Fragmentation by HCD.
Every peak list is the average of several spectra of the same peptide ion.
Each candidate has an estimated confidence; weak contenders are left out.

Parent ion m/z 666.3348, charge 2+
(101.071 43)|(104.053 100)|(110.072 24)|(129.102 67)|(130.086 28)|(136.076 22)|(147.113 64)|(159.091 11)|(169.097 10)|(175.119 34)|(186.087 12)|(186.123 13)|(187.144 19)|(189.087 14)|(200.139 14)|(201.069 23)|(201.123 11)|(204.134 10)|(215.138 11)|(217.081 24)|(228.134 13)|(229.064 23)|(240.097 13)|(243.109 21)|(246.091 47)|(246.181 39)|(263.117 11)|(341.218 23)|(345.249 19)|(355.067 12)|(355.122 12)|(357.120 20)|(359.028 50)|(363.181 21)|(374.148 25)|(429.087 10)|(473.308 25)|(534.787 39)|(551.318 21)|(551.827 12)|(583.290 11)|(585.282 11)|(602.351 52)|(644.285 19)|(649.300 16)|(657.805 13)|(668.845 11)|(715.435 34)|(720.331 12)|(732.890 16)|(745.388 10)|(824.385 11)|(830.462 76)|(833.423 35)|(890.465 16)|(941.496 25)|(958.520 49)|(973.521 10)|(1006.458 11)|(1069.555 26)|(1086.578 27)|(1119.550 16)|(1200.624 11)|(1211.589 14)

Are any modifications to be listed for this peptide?
No modification to report.

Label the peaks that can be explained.
101.071 is immonium Q, 104.053 is immonium M, 129.102 is y1-H2O, 130.086 is y1-NH3, 147.113 is y1, 200.139 is internal QV-CO, 228.134 is internal QV, 229.064 is b2-NH3, 243.109 is internal NQ, 246.091 is b2, 246.181 is y2, 345.249 is y3, 357.120 is b3-NH3, 374.148 is b3, 473.308 is y4, 534.787 is y9-H2O++, 602.351 is y5, 715.435 is y6, 830.462 is y7, 941.496 is y8-NH3, 958.520 is y8, 1069.555 is y9-NH3, 1086.578 is y9, 1200.624 is y10

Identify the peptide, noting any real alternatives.
MNQQDIEQVVK (99%)